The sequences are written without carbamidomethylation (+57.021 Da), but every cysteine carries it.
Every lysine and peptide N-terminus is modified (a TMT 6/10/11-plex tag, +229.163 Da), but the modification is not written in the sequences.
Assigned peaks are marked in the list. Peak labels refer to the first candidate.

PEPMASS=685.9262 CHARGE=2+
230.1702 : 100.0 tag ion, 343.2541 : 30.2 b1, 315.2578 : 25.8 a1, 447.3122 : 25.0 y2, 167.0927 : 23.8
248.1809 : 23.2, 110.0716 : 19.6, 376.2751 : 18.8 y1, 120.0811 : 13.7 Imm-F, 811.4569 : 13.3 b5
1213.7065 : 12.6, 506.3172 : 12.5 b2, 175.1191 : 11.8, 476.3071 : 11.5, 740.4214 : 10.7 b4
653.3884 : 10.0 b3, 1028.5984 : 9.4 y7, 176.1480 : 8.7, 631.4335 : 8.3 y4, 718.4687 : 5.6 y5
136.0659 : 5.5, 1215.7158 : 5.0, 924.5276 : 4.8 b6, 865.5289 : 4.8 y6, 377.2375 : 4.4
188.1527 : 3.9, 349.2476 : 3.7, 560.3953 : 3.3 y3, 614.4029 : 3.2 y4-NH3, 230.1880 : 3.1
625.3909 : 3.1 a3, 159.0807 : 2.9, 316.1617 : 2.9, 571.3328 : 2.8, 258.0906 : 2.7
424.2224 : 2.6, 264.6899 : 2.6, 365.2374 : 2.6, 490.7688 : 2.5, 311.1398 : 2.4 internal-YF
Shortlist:
* IYFSAIAK [0.99]
Modifications: only the fixed ones
Calculated mass: 1369.8375 Da
Matched intensity: 66%
Bond coverage: 7 of 7
Protein's organism: Homo sapiens
Measured neutral mass: 1369.838 Da

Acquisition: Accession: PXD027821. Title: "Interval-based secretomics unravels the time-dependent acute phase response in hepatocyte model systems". The sample under study is from Homo sapiens. Protease: trypsin. The mass spectrometer was Q Exactive.